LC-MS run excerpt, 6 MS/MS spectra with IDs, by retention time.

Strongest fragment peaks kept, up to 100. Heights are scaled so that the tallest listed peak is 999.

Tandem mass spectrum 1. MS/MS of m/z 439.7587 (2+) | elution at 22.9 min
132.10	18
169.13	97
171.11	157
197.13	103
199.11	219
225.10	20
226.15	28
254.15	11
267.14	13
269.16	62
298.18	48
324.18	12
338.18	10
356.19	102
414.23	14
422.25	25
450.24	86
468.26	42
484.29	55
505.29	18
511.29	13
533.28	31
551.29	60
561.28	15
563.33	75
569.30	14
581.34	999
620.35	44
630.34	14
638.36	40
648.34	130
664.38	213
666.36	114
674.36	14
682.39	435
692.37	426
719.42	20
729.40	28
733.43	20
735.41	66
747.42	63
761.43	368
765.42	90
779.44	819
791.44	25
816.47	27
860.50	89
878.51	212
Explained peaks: 132.10 y1, 169.13 a2, 171.11 internal PT-CO, 197.13 b2, 199.11 internal PT, 225.10 internal SH, 226.15 internal PK, 269.16 y2, 298.18 b3, 338.18 y3-H2O, 356.19 y3, 414.23 internal TPKS, 450.24 internal PKSH, 484.29 y4, 511.29 internal PTPKS, 563.33 y5-H2O, 581.34 y5, 648.34 internal PTPKSH, 664.38 y6-H2O, 682.39 y6, 719.42 a7, 729.40 b7-H2O, 747.42 b7, 761.43 y7-H2O, 779.44 y7, 878.51 p
First choice: VPTPKSHL
Confidence in the match: firm
Alternatives: none

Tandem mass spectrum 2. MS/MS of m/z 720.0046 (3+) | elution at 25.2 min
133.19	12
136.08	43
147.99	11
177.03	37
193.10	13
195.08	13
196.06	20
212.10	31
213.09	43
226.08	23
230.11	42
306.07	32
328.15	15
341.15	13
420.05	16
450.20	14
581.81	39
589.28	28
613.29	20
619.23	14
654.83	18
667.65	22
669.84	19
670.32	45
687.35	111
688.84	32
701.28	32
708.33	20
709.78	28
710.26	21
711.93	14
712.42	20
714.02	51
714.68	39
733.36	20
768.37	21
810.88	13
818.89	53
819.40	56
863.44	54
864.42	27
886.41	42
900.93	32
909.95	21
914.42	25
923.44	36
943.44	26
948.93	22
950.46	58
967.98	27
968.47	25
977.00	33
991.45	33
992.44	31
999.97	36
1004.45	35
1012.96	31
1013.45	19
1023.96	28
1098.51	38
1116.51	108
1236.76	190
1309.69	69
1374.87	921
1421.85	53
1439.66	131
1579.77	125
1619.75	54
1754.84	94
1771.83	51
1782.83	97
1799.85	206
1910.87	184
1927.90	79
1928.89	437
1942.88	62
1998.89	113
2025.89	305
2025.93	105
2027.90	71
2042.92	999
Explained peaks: 136.08 immonium Y, 212.10 y2-H2O, 213.09 y2-NH3, 230.11 y2, 328.15 b3, 341.15 y3-H2O, 613.29 b5, 733.36 b12++, 818.89 b14++, 863.44 b7, 950.46 b8, 1012.96 b17-H2O++, 1013.45 b17-NH3++, 1579.77 b13, 1619.75 b14-NH3, 1782.83 b15-NH3, 1799.85 b15, 1910.87 b16-H2O, 1928.89 b16, 1942.88 y16-NH3, 2025.89 b17-NH3, 2042.92 b17
First choice: TPEERHLSKMQQNGYENP
Confidence in the match: firm
Alternatives: none

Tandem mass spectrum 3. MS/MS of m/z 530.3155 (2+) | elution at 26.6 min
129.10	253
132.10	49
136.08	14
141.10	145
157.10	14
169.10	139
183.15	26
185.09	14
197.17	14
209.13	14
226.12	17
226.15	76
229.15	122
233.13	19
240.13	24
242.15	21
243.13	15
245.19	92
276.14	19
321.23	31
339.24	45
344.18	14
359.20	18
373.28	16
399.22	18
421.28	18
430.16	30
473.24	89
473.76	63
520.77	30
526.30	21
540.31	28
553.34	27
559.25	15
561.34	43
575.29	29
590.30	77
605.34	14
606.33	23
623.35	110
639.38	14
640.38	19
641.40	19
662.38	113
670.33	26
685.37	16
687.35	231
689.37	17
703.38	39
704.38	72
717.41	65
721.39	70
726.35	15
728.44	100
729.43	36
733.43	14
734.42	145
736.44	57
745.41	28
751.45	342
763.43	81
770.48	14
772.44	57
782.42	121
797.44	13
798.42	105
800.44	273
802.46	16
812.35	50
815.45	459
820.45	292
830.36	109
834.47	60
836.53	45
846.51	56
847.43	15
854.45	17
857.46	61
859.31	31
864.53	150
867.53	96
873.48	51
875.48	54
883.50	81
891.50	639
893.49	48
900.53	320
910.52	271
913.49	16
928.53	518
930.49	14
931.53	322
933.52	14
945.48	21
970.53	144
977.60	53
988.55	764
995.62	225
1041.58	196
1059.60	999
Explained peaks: 132.10 y1, 209.13 b2-NH3, 226.15 b2, 245.19 y2, 321.23 b3-H2O, 339.24 b3, 344.18 b6++, 373.28 y3, 399.22 b7-H2O++, 540.31 b5, 559.25 internal PLSNM[+15.9949], 623.35 b6-CH4SO, 670.33 b6-NH3, 687.35 b6, 703.38 y6-H2O, 721.39 y6, 751.45 b7-CH4SO, 770.48 y7-CH4SO, 797.44 b7-H2O, 798.42 b7-NH3, 815.45 b7, 834.47 y7, 864.53 b8-CH4SO, 867.53 y8-CH4SO, 900.53 a8, 910.52 b8-H2O, 928.53 b8, 931.53 y8
First choice: KPLSNM[+15.9949]KIL
Confidence in the match: firm
Alternatives: none
Probable second peptide in the scan: APYSRPKQL (2+), giving 169.10 b2, 575.29 b5, 728.44 y6, 800.44 b7, 988.55 y8

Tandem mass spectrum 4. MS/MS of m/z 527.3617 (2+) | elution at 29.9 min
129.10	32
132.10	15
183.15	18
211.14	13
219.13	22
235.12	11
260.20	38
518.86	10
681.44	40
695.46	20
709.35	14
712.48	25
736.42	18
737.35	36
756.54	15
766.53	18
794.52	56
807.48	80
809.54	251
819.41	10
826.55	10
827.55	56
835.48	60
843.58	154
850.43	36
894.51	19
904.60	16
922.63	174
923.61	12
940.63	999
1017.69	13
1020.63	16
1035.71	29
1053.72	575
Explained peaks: 132.10 y1, 183.15 a2, 211.14 b2, 260.20 y2, 681.44 internal PSLRKV, 695.46 b6, 756.54 y6, 766.53 a7, 794.52 b7, 826.55 y7-NH3, 843.58 y7, 940.63 y8
First choice: IPSLRKVKL
Confidence in the match: firm
Alternatives: none

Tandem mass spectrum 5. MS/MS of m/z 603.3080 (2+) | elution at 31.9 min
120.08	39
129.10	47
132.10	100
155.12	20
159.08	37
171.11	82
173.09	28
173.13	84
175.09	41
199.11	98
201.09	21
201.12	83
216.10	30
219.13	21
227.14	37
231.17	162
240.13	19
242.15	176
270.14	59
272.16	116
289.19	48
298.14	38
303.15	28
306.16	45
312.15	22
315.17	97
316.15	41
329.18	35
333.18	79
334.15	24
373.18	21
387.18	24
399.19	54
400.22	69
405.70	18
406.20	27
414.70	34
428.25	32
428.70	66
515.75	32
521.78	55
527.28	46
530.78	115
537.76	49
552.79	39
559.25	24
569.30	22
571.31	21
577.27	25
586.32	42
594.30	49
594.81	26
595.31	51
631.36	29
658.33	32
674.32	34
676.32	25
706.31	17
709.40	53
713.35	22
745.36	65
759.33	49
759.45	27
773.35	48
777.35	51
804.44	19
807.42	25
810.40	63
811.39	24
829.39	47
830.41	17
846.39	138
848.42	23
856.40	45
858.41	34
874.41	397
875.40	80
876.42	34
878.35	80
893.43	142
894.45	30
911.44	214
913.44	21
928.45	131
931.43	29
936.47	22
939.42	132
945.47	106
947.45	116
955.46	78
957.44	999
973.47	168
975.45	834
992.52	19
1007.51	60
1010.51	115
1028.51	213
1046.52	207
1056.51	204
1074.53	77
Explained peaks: 132.10 y1, 171.11 a2, 173.09 internal AE-CO, 173.13 internal TV-CO, 199.11 b2, 201.09 internal AE, 201.12 internal TV, 231.17 y2, 242.15 a3, 270.14 b3, 298.14 internal PAE, 329.18 internal AEK, 373.18 b7++, 399.19 b4, 428.70 b8-H2O++, 527.28 b5, 537.76 b10++, 552.79 y10++, 571.31 p-CH4SO++, 594.30 p-H2O++, 674.32 b6, 745.36 b7, 807.42 y7, 810.40 b8-CH4SO, 856.40 b8-H2O, 874.41 b8, 911.44 b9-CH4SO, 936.47 y8, 947.45 a9, 957.44 b9-H2O, 975.45 b9, 1007.51 y9, 1010.51 b10-CH4SO, 1046.52 a10, 1056.51 b10-H2O, 1074.53 b10
First choice: TPAEKM[+15.9949]AETVL
Confidence in the match: firm
Alternatives: none

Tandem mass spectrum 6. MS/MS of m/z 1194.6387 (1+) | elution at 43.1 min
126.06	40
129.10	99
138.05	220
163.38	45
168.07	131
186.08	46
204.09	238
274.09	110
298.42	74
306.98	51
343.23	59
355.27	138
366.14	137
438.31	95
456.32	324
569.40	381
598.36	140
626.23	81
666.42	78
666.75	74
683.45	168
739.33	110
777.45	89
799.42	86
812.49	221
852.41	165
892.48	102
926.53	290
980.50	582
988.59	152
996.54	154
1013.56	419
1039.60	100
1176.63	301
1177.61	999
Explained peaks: 343.23 b3, 355.27 internal IKL, 456.32 b4, 569.40 b5, 666.42 b6-NH3, 683.45 b6, 739.33 y6, 812.49 b7, 852.41 y7, 926.53 b8, 980.50 y8, 996.54 b9-NH3, 1013.56 b9, 1176.63 p-H2O, 1177.61 p-NH3
First choice: TIKLLNENSY
Confidence in the match: firm
Alternatives: none

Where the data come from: Taxonomy: Homo sapiens. Data were acquired on peptides that had not been treated with a protease. Measurements were performed with Q Exactive as the instrument.